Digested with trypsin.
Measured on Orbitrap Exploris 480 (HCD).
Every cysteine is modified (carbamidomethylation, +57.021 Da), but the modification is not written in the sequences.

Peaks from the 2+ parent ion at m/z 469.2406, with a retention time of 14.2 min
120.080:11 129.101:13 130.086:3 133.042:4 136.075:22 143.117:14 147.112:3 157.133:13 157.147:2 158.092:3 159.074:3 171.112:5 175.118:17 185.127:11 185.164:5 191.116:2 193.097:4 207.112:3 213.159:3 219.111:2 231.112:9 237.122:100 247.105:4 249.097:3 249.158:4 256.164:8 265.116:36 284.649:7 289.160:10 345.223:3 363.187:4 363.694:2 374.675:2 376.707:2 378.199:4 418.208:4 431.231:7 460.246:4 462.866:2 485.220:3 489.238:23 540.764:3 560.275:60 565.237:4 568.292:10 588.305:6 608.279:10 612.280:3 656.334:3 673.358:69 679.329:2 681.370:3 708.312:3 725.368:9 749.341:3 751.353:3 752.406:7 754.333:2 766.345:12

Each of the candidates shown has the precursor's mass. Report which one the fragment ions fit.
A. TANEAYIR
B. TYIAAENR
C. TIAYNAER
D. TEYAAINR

Answer: B
b and y ions that find a matching peak: 1 for A, 7 for B, 2 for C and 2 for D.

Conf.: almost certain
Fragment annotation: 175.118 y1 +R, 289.160 y2 +N, 489.238 y4 +AE, 560.275 y5 +A, 673.358 y6 +I, 265.116 b2 +TY, 378.199 b3 +I, 158.092 y1-NH3, 656.334 y6-NH3, 247.105 b2-H2O, 431.231 b4-H2O, 237.122 a2, 157.133 internal IA-CO, 185.127 internal IA, 256.164 internal IAA, 136.075 immonium Y